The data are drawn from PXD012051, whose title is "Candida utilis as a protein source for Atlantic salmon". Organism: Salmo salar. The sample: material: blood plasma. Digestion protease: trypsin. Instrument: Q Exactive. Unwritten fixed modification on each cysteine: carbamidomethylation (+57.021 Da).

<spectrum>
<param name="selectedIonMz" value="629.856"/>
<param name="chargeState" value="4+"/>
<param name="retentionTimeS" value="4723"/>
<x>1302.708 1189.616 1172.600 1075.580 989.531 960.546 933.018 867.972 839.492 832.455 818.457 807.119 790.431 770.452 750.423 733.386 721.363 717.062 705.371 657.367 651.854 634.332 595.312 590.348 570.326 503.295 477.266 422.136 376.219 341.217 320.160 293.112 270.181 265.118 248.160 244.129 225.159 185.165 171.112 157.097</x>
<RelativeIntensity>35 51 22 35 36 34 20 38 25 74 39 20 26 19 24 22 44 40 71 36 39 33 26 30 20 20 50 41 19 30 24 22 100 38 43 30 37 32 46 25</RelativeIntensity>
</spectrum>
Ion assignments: 248.16: y2 +TK; 376.22: y3 +Q; 477.27: y4 +T; 590.35: y5 +L; 832.46: y7 +NQ; 960.55: y8 +K; 1075.58: y9 +D; 1189.62: y10 +N; 595.31: y10++; 1302.71: y11 +L; 651.85: y11++; 867.97: y15++; 989.53: y17++ +DK; 157.10: b2 +VG; 270.18: b3 +L; 839.49: b9; 1172.60: y10-NH3; 171.11: int. GL; 244.13: int. DK; 320.16: int. GVY; 341.22: int. ILN
Ranked matches: {"VGLVAVDKGVYILNDKNQLTQTK": "98%"}
Chemical formula: C112H190N30O35
Intensity explained: 57%
Cleavages seen: 14 of 22
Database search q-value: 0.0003
Organism: Salmo salar
Neutral mass: 2515.395 Da
Residues whose order the peaks leave open: V1-G2, V4-V6, D7-K8, V10-I12, N17-Q18, T22-K23
Likely interfering peptide: EYM[Oxidation]IAMQSLR, 2+, precursor 629.30. Ions: 293.11: b2; 503.30: y4; 634.33: y5; 705.37: y6; 818.46: y7